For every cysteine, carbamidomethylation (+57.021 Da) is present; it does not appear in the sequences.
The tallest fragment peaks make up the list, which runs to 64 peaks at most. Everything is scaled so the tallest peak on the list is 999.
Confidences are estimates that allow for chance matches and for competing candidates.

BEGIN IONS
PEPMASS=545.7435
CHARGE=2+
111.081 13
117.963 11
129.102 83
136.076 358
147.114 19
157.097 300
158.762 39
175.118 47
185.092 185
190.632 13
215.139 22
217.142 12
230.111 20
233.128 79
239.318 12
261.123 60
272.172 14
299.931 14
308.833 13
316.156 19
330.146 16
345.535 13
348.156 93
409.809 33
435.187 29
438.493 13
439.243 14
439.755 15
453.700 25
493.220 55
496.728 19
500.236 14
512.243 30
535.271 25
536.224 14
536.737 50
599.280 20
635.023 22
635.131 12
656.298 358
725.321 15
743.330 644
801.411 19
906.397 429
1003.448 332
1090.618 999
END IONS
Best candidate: SPYSGSSYSR - high
Elemental formula: C46H67N13O18
Theoretical neutral mass: 1089.4727 Da
Precursor error: -0.2 ppm
Matched intensity: 67%
From protein: E3 ubiquitin-protein ligase RBBP6 (RBBP6, Q7Z6E9)
Location: 688-697
Organism: Homo sapiens
Stretches of unproven order: S7-S9
Fragment matches:
  175.118 y1
  512.243 y4
  599.280 y5
  656.298 y6
  743.330 y7
  906.397 y8
  453.700 y8²⁺
  1003.448 y9
  185.092 b2
  348.156 b3
  435.187 b4
  725.321 y7-H2O
  493.220 y9-H2O²⁺
  330.146 b3-H2O
  157.097 a2
  536.737 precursor-H2O²⁺
  233.128 int. PY-CO
  261.123 int. PY
  136.076 imm. Y

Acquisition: Sample: Homo sapiens. The sample: strain: HCT116; material: cells; treatment: DSP crosslinking; extract: immunoprecipitation, on-bead tryptic digest. The protein sample was treated with trypsin for digestion. Which instrument? Q Exactive Plus. Multiply charged fragments may be listed at their singly charged m/z, since the data were charge-deconvoluted.